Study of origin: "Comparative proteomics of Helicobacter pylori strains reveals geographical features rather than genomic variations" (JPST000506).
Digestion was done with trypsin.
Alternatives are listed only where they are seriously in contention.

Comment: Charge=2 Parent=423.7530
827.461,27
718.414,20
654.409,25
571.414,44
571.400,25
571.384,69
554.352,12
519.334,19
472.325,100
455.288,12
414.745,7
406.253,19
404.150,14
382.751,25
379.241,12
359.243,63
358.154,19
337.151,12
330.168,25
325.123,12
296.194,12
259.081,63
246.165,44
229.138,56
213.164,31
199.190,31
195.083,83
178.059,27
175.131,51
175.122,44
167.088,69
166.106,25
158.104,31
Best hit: QM[Oxidation]VLLAR
Certainty: 0.99
PTMs: oxidation on M2
Monoisotopic mass: 845.4793 Da
Mass error: +14.3 ppm
Share of listed intensity explained: 30%
Backbone bonds with an ion: 5 of 6
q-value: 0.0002
Source protein: Probable iron chelatin transport ATP-binding protein HP_0888 (HP_0888, O05732)
Protein's organism: Helicobacter pylori
Measured neutral mass: 845.491 Da
Order taken from the database: L5-A6
Fragment matches: y1 175.122, y3 359.243, y4 472.325, y5 571.400, y6 718.414, b2-NH3 259.081, b3-NH3 358.154, precursor-H2O^2 414.745